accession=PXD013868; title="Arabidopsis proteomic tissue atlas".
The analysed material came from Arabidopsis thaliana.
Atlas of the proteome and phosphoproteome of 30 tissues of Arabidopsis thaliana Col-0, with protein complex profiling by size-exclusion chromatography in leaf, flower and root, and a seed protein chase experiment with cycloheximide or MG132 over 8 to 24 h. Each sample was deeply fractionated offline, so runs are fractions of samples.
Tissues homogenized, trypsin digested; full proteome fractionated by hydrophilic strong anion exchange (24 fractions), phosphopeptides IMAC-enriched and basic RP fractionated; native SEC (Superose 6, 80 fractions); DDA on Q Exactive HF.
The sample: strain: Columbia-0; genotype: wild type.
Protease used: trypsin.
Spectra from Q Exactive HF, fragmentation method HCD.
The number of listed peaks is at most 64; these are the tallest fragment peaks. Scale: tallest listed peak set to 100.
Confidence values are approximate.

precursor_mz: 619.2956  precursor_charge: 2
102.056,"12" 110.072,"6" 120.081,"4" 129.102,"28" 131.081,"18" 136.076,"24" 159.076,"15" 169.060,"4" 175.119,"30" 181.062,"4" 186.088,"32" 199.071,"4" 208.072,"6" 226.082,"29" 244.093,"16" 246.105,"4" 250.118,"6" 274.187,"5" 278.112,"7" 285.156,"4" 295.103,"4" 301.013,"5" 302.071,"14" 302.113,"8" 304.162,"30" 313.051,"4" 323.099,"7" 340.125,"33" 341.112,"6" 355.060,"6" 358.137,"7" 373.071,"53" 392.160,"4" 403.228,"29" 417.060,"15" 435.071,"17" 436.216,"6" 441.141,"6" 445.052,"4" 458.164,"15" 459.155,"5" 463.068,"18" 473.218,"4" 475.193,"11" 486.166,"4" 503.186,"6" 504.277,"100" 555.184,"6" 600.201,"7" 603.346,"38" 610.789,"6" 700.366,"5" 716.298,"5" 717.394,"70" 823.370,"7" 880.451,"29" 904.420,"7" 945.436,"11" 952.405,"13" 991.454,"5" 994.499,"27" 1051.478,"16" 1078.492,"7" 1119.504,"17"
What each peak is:
* 175.119 = y1+
* 304.162 = y2+
* 403.228 = y3+
* 504.277 = y4+
* 603.346 = y5+
* 717.394 = y6+
* 880.451 = y7+
* 994.499 = y8+
* 244.093 = b2+
* 358.137 = b3+
* 700.366 = y6-NH3+
* 226.082 = b2-H2O+
* 340.125 = b3-H2O+
* 341.112 = b3-NH3+
* 503.186 = b4-H2O+
* 716.298 = b6-H2O+
* 102.056 = a1+
* 250.118 = int NY-CO
* 278.112 = int NY
* 136.076 = Y immonium
Suggested sequence: ENNYNVTVER
Confidence: confident, 99%
Modified residues: none; Formula: C51H80N16O20; Backbone bonds with an ion: 8 of 9; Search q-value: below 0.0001; Observed mass: 1236.577 Da; Stretches of unproven order: E1-N2